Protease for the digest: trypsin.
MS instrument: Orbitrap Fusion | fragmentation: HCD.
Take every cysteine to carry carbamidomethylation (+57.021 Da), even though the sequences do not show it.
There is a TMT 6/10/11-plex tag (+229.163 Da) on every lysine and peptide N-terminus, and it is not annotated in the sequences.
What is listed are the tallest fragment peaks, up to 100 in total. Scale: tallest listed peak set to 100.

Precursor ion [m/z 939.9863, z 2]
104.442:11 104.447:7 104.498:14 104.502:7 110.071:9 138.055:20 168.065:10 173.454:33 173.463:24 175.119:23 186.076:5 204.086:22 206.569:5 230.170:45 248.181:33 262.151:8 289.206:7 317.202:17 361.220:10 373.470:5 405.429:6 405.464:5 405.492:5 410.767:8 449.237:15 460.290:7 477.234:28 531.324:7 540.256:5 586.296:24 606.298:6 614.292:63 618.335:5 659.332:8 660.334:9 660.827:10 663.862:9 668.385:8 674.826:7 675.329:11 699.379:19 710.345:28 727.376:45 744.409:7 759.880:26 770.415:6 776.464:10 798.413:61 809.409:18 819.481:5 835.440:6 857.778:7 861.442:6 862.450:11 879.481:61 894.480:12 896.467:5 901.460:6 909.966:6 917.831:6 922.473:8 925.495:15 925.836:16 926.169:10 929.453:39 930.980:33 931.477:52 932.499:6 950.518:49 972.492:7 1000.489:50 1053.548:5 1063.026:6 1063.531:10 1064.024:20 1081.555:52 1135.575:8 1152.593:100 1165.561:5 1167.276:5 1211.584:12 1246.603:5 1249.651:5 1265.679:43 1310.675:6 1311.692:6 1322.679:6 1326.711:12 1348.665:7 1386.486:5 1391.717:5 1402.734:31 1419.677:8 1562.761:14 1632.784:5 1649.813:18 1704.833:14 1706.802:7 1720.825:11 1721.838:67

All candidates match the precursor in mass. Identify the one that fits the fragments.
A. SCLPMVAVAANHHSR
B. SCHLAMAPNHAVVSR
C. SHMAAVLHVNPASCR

Which one? B, SCHLAMAPNHAVVSR.

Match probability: 0.99
Ions assigned: y11+ 1152.59; b3+ 614.29; b5+ 798.41; y8+ 879.48; y10+ 1081.56; prec-NH3++ 931.48; b7+ 1000.49; y9+ 950.52; b4+ 727.38; tag ion 230.17; y12+ 1265.68; b6+ 929.45; prec-H2O++ 930.98; y13+ 1402.73; b2+ 477.23; b11++ 710.35; b12++ 759.88; a3+ 586.30; y1+ 175.12; a4+ 699.38; b13++ 809.41; b1+ 317.20; a2+ 449.24; y14+ 1562.76; b9+ 1211.58; b10++ M+1 675.33; y8-NH3+ 862.45; y3+ 361.22; imm(H) 110.07; b11+ 1419.68; y2+ 262.15; y6+ 668.39; y11-NH3+ 1135.58; a7+ 972.49; y4+ 460.29; b10++ 674.83; y5+ 531.32; a1+ 289.21; a6+ 901.46; b9++ 606.30; a5+ 770.42; y9-H2O+ 932.50; internal PNHAVV 618.34